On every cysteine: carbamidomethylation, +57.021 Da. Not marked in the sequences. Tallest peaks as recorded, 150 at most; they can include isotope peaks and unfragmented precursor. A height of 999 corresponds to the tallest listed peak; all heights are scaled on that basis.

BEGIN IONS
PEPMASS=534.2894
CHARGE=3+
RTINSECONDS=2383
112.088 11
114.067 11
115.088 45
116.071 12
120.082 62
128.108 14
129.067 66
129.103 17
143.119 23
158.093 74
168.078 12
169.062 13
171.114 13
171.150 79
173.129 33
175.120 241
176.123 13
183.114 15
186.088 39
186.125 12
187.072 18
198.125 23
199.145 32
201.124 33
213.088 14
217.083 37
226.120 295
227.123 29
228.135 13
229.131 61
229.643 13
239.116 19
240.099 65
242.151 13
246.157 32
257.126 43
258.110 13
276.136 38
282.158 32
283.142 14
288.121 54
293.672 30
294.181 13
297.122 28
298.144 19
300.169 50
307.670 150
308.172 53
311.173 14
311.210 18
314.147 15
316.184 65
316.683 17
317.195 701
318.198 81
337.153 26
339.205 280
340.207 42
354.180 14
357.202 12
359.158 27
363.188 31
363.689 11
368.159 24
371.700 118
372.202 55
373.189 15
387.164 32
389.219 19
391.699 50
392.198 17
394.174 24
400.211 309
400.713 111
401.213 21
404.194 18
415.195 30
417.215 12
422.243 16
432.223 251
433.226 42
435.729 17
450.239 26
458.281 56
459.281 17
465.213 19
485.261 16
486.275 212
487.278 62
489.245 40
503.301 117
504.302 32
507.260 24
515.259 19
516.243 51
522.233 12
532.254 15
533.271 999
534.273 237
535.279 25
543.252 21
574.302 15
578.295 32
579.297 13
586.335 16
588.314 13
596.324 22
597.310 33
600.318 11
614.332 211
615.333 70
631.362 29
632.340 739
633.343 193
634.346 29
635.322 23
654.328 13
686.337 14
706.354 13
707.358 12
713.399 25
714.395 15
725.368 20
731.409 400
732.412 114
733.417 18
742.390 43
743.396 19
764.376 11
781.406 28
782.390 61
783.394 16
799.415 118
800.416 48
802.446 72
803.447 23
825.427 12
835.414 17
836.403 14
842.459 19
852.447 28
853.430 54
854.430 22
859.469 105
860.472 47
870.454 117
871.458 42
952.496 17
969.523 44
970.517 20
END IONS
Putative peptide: PQIFQQGAVVTDAAR
Probability: 99%
Mods: none
Elemental formula: C70H113N21O22
Precursor mass error: +5.9 ppm
Share of listed intensity explained: 67%
Bond coverage: 12 of 14
Protein match: Glutathione hydrolase 7 (GGT7, Q9UJ14)
Protein positions: 134-148
Identified fragments: 112.088 (Imm-R-NH3), 120.082 (Imm-F), 129.067 (internal-GA), 143.119 (internal-AV-CO), 158.093 (y1-NH3), 171.114 (internal-AV), 171.150 (internal-VV-CO), 173.129 (internal-VT-CO), 175.120 (y1), 176.123 (y1 M+1), 183.114 (internal-VT-H2O), 186.088 (internal-QG), 187.072 (internal-DA), 198.125 (a2), 199.145 (internal-VV), 201.124 (internal-VT), 217.083 (internal-TD), 226.120 (b2), 227.123 (b2 M+1), 228.135 (internal-GAV), 229.131 (y2-NH3), 242.151 (internal-QI), 246.157 (y2), 257.126 (internal-QQ), 258.110 (internal-DAA), 276.136 (internal-FQ), 288.121 (internal-TDA), 300.169 (y3-NH3), 307.670 (y6-H2O^2), 308.172 (y6-H2O^2 M+1), 311.210 (a3), 314.147 (internal-QQG), 317.195 (y3), 318.198 (y3 M+1), 339.205 (b3), 340.207 (b3 M+1), 357.202 (y7-H2O^2), 359.158 (internal-TDAA), 389.219 (internal-QIF), 404.194 (internal-FQQ), 415.195 (y4-NH3), 432.223 (y4), 433.226 (y4 M+1), 458.281 (a4), 459.281 (a4 M+1), 485.261 (y10-H2O^2), 486.275 (b4), 487.278 (b4 M+1), 515.259 (y5-H2O), 516.243 (y5-NH3), 586.335 (a5), 596.324 (b5-H2O), 597.310 (b5-NH3), 614.332 (b5), 615.333 (b5 M+1), 632.340 (y6), 633.343 (y6 M+1), 634.346 (y6 M+2), 713.399 (y7-H2O), 714.395 (a6), 725.368 (b6-NH3), 731.409 (y7), 732.412 (y7 M+1), 733.417 (y7 M+2), 742.390 (b6), 743.396 (b6 M+1), 781.406 (b7-H2O), 782.390 (b7-NH3), 783.394 (b7-NH3 M+1), 799.415 (b7), 800.416 (b7 M+1), 802.446 (y8), 803.447 (y8 M+1), 842.459 (a8), 852.447 (b8-H2O), 853.430 (b8-NH3), 854.430 (b8-NH3 M+1), 859.469 (y9), 860.472 (y9 M+1), 870.454 (b8), 871.458 (b8 M+1), 952.496 (b9-NH3), 969.523 (b9)

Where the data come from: Sampled organism(s): Homo sapiens. Dissociation method: HCD.